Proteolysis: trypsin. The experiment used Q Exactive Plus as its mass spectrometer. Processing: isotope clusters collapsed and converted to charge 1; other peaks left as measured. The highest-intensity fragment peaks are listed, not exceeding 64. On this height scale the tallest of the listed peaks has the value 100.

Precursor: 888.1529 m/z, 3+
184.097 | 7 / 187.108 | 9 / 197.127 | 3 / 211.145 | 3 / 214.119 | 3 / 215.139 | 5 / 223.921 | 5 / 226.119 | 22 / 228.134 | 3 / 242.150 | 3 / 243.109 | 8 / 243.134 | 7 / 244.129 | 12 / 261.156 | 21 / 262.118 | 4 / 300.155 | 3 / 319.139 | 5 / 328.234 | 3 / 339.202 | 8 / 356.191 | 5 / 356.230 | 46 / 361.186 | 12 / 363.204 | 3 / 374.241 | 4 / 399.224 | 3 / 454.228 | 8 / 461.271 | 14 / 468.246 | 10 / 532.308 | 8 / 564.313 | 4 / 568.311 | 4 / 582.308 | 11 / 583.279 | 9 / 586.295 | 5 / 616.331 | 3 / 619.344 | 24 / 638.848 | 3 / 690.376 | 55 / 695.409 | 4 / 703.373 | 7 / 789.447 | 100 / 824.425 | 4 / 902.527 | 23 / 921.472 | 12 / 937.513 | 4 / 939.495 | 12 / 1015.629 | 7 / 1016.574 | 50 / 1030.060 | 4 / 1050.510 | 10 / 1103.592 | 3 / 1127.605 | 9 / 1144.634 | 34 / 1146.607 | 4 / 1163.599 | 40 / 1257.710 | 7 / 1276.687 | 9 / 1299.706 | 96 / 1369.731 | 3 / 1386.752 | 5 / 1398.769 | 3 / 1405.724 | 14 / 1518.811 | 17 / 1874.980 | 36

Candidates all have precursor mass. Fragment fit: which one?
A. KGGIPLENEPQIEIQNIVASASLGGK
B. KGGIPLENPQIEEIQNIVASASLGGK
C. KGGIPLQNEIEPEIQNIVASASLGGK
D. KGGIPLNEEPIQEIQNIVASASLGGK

A, i.e. KGGIPLENEPQIEIQNIVASASLGGK. The matched b and y ions number 22 for A, 20 for B, 19 for C and 19 for D.

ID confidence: very strong, 99%
Explained peaks:
187.108  y2-NH3
211.145  internal-IP
215.139  internal-LE-CO
226.119  b3-NH3
228.134  internal-NI
242.150  internal-QI
243.109  internal-QN
243.134  internal-LE
244.129  y3-NH3
261.156  y3
328.234  a4
339.202  b4-NH3
356.191  internal-IQN
356.230  b4
374.241  y4
454.228  internal-PLEN
461.271  y5
468.246  internal-EPQI
532.308  y6
564.313  y12-NH3++
582.308  b11++
619.344  y7
638.848  b12++
690.376  y8
695.409  b7
703.373  b13++
789.447  y9
902.527  y10
921.472  b9-NH3
937.513  b17++
1016.574  y11
1127.605  y12-NH3
1144.634  y12
1163.599  b11
1257.710  y13
1276.687  b12
1369.731  y14-NH3
1386.752  y14
1405.724  b13
1518.811  b14